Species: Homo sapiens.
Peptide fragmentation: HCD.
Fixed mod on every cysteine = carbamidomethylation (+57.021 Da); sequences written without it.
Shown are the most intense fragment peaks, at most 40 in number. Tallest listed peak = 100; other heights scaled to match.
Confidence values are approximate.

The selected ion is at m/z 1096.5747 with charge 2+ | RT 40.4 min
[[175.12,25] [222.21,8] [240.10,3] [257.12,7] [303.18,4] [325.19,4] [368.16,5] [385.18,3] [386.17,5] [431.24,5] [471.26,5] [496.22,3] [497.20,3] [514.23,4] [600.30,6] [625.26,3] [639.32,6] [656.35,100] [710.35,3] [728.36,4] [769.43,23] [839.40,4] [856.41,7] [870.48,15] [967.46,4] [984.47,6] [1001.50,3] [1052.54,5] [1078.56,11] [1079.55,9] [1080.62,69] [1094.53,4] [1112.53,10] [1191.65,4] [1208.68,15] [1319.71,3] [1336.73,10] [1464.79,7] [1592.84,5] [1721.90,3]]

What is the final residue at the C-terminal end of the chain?
Arginine, i.e. R.

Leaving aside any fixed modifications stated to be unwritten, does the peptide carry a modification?
No, none to report.

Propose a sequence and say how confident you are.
{"LTQQEQQQQPLTLPQQQR": "99%"}

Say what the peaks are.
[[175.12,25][y1] [222.21,8][unassigned] [240.10,3][unassigned] [257.12,7][QQ internal] [303.18,4][y2] [325.19,4][b3-H2O] [368.16,5][QQE-H2O internal] [385.18,3][QQQ internal] [386.17,5][QQE internal] [431.24,5][y3] [471.26,5][b4] [496.22,3][unassigned] [497.20,3][unassigned] [514.23,4][QQEQ internal] [600.30,6][b5] [625.26,3][unassigned] [639.32,6][y5-NH3] [656.35,100][y5] [710.35,3][b6-H2O] [728.36,4][b6] [769.43,23][y6] [839.40,4][b7-NH3] [856.41,7][b7] [870.48,15][y7] [967.46,4][b8-NH3] [984.47,6][b8] [1001.50,3][unassigned] [1052.54,5][unassigned] [1078.56,11][unassigned] [1079.55,9][unassigned] [1080.62,69][y9] [1094.53,4][b9-H2O] [1112.53,10][b9] [1191.65,4][y10-NH3] [1208.68,15][y10] [1319.71,3][y11-NH3] [1336.73,10][y11] [1464.79,7][y12] [1592.84,5][y13] [1721.90,3][y14]]